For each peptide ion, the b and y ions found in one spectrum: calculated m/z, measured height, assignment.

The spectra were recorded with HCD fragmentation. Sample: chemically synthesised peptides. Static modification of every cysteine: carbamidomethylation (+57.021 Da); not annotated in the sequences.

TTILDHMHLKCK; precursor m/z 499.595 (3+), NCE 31
1181.592/3 (y9)
1068.508/6 (y8)
953.481/5 (y7)
949.456/1 (b8)
816.422/10 (y6)
812.397/1 (b7)
698.365/22 (y11 2+)
685.381/18 (y5)
681.357/1 (b6)
675.836/1 (b11 2+)
647.842/100 (y10 2+)
595.821/1 (b10 2+)
591.300/97 (y9 2+)
548.323/12 (y4)
544.298/1 (b5)
534.758/40 (y8 2+)
477.244/51 (y7 2+)
435.238/15 (y3)
408.715/4 (y6 2+)
343.194/4 (y5 2+)
316.187/2 (b3)
307.143/41 (y2)
274.665/1 (y4 2+)
203.103/44 (b2)
147.113/9 (y1)

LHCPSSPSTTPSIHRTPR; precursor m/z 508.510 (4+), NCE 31
718.884/4 (y13 2+)
682.298/22 (b6)
675.368/75 (y12 2+)
666.379/29 (y5)
626.841/100 (y11 2+)
595.266/4 (b5)
583.325/69 (y10 2+)
532.802/30 (y9 2+)
482.278/93 (y8 2+)
450.581/37 (y12 3+)
433.751/3 (y7 2+)
411.181/62 (b3)
321.854/11 (y8 3+)
298.136/4 (b5 2+)
272.172/4 (y2)
251.150/43 (b2)
175.119/10 (y1)

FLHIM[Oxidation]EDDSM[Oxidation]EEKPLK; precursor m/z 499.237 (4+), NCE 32
1104.467/6 (b9)
1017.435/7 (b8)
977.497/7 (y8)
902.408/4 (b7)
890.465/11 (y7)
798.860/17 (y13 2+)
787.381/10 (b6)
743.430/43 (y6)
742.318/12 (y12 2+)
668.800/19 (y11 2+)
658.338/23 (b5)
616.290/49 (y15 3+)
614.387/29 (y5)
604.279/34 (y10 2+)
578.596/33 (y14 3+)
546.766/42 (y9 2+)
511.303/30 (b4)
509.221/10 (b8 2+)
489.252/49 (y8 2+)
485.345/41 (y4)
451.707/10 (b7 2+)
445.736/19 (y7 2+)
398.219/100 (b3)
394.194/9 (b6 2+)
372.219/5 (y6 2+)
357.250/96 (y3)
329.673/16 (b5 2+)
307.697/5 (y5 2+)
261.160/7 (b2)
260.197/11 (y2)
147.113/71 (y1)

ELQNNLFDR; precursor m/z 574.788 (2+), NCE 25
1019.527/1 (y8)
974.458/1 (b8)
906.443/52 (y7)
859.431/1 (b7)
778.384/94 (y6)
712.362/4 (b6)
664.341/40 (y5)
599.278/3 (b5)
550.298/49 (y4)
510.267/13 (y8 2+)
485.235/2 (b4)
453.725/62 (y7 2+)
437.214/100 (y3)
389.696/1 (y6 2+)
371.193/10 (b3)
332.674/1 (y5 2+)
290.146/49 (y2)
243.134/20 (b2)
175.119/19 (y1)

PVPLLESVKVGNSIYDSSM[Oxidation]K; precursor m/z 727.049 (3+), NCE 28
1344.646/3 (y12)
1216.551/5 (y11)
1117.483/10 (y10)
1060.462/1 (y9)
1041.543/3 (y19 2+)
992.009/100 (y18 2+)
946.419/3 (y8)
943.499/12 (b18 2+)
943.482/12 (y17 2+)
886.940/37 (y16 2+)
859.387/3 (y7)
830.398/19 (y15 2+)
765.877/12 (y14 2+)
746.303/14 (y6)
736.424/1 (b7)
722.361/4 (y13 2+)
672.827/3 (y12 2+)
583.239/5 (y5)
468.212/11 (y4)
407.265/4 (b4)
381.180/1 (y3)
294.181/2 (b3)
294.148/1 (y2)
197.128/34 (b2)
147.113/3 (y1)

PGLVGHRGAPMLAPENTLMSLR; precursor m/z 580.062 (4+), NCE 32
1257.688/24 (b13)
1073.567/12 (b11)
1060.546/26 (y9)
963.493/18 (y8)
845.474/12 (b9)
834.450/29 (y7)
799.417/12 (b16 2+)
742.396/20 (b15 2+)
720.407/39 (y6)
629.348/100 (b13 2+)
619.360/47 (y5)
593.829/66 (b12 2+)
537.287/73 (b11 2+)
530.776/30 (y9 2+)
506.276/91 (y4)
471.767/25 (b10 2+)
423.241/30 (b9 2+)
375.235/28 (y3)
367.234/15 (b4)
268.166/12 (b3)
175.119/29 (y1)
155.081/17 (b2)

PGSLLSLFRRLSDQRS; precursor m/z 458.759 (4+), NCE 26
578.992/100 (y15 3+)
559.985/23 (y14 3+)
530.974/3 (y13 3+)
493.279/2 (y12 3+)
481.609/8 (b13 3+)
468.282/1 (b5)
455.585/1 (y11 3+)
390.210/8 (y3)
355.198/1 (b4)
242.114/1 (b3)
155.081/3 (b2)
106.050/1 (y1)

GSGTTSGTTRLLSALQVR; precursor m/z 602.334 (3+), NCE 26
1019.512/3 (b11)
899.567/1 (y8)
830.971/50 (y16 2+)
802.460/18 (y15 2+)
786.483/5 (y7)
751.936/100 (y14 2+)
701.412/84 (y13 2+)
673.399/31 (y6)
657.896/48 (y12 2+)
629.385/8 (y11 2+)
586.367/6 (y5)
578.862/5 (y10 2+)
566.801/3 (b12 2+)
528.338/2 (y9 2+)
515.330/5 (y4)
510.259/5 (b11 2+)
491.210/1 (b6)
453.717/3 (b10 2+)
404.178/3 (b5)
402.246/3 (y3)
303.130/12 (b4)
274.187/1 (y2)
175.119/3 (y1)
145.061/8 (b2)

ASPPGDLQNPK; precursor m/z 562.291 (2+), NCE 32
965.505/3 (y9)
868.452/19 (y8)
771.400/4 (y7)
714.378/1 (y6)
599.351/2 (y5)
526.772/1 (y10 2+)
486.267/1 (y4)
483.256/100 (y9 2+)
434.730/22 (y8 2+)
410.203/1 (b5)
358.208/1 (y3)
353.182/1 (b4)
256.129/1 (b3)
244.166/4 (y2)
159.076/1 (b2)
147.113/1 (y1)

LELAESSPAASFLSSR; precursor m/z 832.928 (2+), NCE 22
1422.722/7 (y14)
1309.638/17 (y13)
1238.601/26 (y12)
1109.559/44 (y11)
1022.527/39 (y10)
935.495/100 (y9)
838.442/4 (y8)
827.415/36 (b8)
767.405/8 (y7)
730.362/22 (b7)
711.865/34 (y14 2+)
696.367/16 (y6)
655.323/6 (y13 2+)
643.330/16 (b6)
609.336/7 (y5)
556.298/26 (b5)
462.267/6 (y4)
427.255/20 (b4)
356.218/29 (b3)
349.183/14 (y3)
262.151/4 (y2)
243.134/27 (b2)
175.119/6 (y1)